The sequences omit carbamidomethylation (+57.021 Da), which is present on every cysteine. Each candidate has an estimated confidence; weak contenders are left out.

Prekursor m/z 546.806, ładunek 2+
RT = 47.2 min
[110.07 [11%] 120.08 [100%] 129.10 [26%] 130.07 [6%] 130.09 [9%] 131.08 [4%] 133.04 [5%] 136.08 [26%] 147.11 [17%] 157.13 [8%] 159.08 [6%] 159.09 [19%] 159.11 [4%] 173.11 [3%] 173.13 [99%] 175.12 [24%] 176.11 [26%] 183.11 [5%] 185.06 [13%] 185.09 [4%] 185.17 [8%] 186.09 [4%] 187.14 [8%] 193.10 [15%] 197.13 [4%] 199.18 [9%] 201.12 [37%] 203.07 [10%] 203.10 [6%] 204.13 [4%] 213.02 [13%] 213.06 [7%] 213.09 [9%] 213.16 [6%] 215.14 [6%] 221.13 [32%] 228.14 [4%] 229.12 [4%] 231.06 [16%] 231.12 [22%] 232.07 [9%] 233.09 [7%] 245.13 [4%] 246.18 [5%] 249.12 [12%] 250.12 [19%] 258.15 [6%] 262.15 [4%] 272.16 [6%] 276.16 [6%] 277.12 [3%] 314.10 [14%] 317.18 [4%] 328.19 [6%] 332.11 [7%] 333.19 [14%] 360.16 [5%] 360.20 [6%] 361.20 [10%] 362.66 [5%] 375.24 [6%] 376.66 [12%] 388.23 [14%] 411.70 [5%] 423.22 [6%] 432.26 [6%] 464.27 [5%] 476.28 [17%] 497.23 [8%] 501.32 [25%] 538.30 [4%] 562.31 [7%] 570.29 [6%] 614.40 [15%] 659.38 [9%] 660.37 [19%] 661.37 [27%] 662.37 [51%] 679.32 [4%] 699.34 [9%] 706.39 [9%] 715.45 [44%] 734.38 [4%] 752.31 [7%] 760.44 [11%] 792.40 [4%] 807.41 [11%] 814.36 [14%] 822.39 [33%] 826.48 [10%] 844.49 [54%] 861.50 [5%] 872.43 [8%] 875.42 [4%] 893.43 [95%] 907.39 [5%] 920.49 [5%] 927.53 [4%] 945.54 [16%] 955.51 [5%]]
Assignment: FTETLINVR
Estimated probability: 0.99
Modified residues: none
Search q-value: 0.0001
Protein: Protein-serine/threonine kinase (pdk4, B3DIT9)
Protein positions: 112-120
Measured neutral mass: 1091.597 Da
Order not fixed by the main ion series: N7-V8
Ions assigned:
y1 175.12
y3 388.23
y4 501.32
y5 614.40
y6 715.45
y7 844.49
y8 945.54
b2 249.12
y7-18 826.48
y8-18 927.53
y8-18^2 464.27
b2-18 231.12
b3-18 360.16
a2 221.13
parent-17^2 538.30
F immonium 120.08

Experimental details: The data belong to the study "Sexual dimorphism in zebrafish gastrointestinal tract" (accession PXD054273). Origin (species): Danio rerio. Recorded for this sample: material: gastrointestinal tract. The sample was digested using trypsin. Acquired on Q Exactive HF with HCD.